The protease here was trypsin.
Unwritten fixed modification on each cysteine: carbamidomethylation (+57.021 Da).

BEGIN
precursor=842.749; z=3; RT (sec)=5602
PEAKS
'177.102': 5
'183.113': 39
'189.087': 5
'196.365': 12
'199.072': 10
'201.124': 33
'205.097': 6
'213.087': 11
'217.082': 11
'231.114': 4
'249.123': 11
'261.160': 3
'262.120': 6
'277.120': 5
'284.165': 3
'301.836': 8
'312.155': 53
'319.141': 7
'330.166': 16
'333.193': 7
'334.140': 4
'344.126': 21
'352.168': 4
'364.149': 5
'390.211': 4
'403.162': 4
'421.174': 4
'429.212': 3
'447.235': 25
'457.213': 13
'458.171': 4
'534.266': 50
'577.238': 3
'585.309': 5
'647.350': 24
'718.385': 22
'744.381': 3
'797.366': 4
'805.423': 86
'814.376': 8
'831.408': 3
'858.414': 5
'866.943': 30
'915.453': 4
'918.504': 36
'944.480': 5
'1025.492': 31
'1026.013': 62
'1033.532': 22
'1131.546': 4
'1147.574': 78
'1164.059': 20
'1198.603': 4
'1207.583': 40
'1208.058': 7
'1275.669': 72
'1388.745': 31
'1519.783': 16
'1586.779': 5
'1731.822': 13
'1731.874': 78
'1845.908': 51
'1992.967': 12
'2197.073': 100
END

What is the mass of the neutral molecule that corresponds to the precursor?
First m/z − 1.00728, then × 3: 2525.225 Da.

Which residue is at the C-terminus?
Lysine [K].

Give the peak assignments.
333.193 y2, 390.211 y3, 447.235 y4, 647.350 y6, 718.385 y7, 805.423 y8, 918.504 y9, 1033.532 y10, 1147.574 y11, 1275.669 y12, 1388.745 y13, 1519.783 y14, 1731.874 y16, 1845.908 y17, 1025.492 y19 2+, 2197.073 y20, 201.124 b2, 330.166 b3, 1992.967 b18, 183.113 b2-H2O, 312.155 b3-H2O, 177.102 internal FG-CO, 189.087 internal SE-CO, 199.072 internal SE-H2O, 205.097 internal FG, 213.087 internal PD, 217.082 internal SE, 249.123 internal EF-CO, 262.120 internal FN, 277.120 internal EF, 319.141 internal GFN, 334.140 internal EFG, 344.126 internal PDM, 352.168 internal FGF, 364.149 internal SEF, 421.174 internal SEFG, 457.213 internal PDMI, 458.171 internal NPDM, 585.309 internal PDMIK

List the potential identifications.
LSEFGFNPDMIKNDISALSGGWK
Confidence: 0.99